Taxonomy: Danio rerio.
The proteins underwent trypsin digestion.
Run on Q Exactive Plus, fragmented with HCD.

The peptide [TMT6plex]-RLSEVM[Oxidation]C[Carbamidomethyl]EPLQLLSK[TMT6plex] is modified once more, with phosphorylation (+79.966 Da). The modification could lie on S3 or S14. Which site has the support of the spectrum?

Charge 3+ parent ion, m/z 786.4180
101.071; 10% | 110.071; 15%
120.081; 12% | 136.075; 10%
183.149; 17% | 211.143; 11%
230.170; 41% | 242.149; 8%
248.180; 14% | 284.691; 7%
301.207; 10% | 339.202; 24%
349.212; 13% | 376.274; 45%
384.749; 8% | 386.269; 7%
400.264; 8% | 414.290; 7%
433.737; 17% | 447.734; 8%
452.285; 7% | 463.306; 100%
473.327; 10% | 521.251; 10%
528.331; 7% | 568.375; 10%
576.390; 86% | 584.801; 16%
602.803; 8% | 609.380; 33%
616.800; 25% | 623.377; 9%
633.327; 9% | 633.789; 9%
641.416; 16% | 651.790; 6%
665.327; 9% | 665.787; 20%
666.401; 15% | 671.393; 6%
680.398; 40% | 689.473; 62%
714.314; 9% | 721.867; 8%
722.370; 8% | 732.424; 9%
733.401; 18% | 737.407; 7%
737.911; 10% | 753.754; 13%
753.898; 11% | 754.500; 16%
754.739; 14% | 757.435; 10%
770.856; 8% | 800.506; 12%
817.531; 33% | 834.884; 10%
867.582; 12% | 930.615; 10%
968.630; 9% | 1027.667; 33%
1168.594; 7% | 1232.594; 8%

Looking at y2 at 463.306, y3 at 576.390 and y4 at 689.473, the match is with S3, not with S14. Assigned site S3: [TMT6plex]-RLS[Phospho]EVM[Oxidation]C[Carbamidomethyl]EPLQLLSK[TMT6plex].

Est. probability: 99%
Matched peaks:
101.071: imm Q
183.149: internal-PL-CO
211.143: internal-PL
230.170: cleaved tag
242.149: internal-LQ
284.691: b3-H3PO4++
339.202: internal-PLQ
349.212: b4-H3PO4++
376.274: y1
386.269: b1
400.264: y5-H2O++
447.734: b5++
452.285: internal-PLQL
463.306: y2
521.251: b6++
568.375: b3-H3PO4
576.390: y3
616.800: b8-H3PO4++
665.327: b9-H3PO4++
665.787: b8++
689.473: y4
714.314: b9++
721.867: b10-H3PO4++
722.370: b10-H3PO4++ isotope
753.754: precursor-H3PO4+++
770.856: b10++
800.506: y5-NH3
817.531: y5
834.884: b11++
930.615: y6
1027.667: y7
1232.594: b8-H3PO4